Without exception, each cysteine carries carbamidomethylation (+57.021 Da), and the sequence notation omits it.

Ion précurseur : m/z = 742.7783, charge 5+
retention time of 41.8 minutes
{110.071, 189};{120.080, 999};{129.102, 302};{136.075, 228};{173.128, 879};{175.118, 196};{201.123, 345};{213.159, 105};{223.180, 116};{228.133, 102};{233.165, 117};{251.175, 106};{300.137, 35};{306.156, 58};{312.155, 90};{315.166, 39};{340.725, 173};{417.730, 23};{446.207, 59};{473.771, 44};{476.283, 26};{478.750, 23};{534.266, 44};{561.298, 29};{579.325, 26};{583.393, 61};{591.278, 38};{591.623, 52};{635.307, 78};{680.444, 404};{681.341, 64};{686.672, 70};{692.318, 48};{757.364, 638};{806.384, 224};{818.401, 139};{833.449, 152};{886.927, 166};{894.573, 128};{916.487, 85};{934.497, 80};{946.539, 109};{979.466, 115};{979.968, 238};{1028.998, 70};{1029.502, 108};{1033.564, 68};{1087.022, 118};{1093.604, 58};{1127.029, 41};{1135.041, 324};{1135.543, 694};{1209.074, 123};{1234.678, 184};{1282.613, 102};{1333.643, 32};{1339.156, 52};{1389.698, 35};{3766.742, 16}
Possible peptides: no confident match

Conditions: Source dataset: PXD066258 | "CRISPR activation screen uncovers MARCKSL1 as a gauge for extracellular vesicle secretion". Sample: Homo sapiens. enzyme=trypsin. Dissociation method: HCD.